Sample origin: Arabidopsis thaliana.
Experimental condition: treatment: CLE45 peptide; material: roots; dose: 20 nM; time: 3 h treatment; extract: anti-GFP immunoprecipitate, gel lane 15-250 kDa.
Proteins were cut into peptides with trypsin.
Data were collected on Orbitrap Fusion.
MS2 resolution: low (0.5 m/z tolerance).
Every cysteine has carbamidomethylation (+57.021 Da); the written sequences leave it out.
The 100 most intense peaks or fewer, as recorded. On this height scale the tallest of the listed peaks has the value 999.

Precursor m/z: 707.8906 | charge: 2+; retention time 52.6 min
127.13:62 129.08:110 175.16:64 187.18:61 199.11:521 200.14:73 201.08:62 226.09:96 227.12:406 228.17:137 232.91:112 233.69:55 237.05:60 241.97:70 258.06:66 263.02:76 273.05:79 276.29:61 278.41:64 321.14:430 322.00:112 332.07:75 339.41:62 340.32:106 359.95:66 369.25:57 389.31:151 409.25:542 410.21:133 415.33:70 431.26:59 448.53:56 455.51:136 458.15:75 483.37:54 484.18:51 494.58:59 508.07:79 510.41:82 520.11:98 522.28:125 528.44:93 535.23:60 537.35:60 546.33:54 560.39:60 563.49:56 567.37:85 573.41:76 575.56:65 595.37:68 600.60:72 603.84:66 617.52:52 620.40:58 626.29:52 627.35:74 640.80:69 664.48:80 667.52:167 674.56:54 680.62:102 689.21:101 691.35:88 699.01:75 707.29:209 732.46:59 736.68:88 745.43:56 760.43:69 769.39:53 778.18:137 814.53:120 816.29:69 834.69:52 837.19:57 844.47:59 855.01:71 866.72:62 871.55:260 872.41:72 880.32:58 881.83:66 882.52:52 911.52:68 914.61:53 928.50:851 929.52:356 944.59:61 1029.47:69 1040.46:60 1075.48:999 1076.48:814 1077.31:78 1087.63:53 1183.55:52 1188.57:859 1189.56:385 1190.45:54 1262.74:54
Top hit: IIIFGGFYDTLR (prob. 0.99)
Calculated monoisotopic mass: 1413.7656 Da
Mass error: +0.7 ppm
Backbone bonds with an ion: 8 of 11
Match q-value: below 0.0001
Matched peaks: 175.16 y1 +R | 389.31 y3 +TL | 667.52 y5 +YD | 814.53 y6 +F | 871.55 y7 +G | 928.50 y8 +G | 1075.48 y9 +F | 1188.57 y10 +I | 227.12 b2 +II | 340.32 b3 +I | 199.11 a2 | 872.41 y7+i | 929.52 y8+i | 1076.48 y9+i | 1189.56 y10+i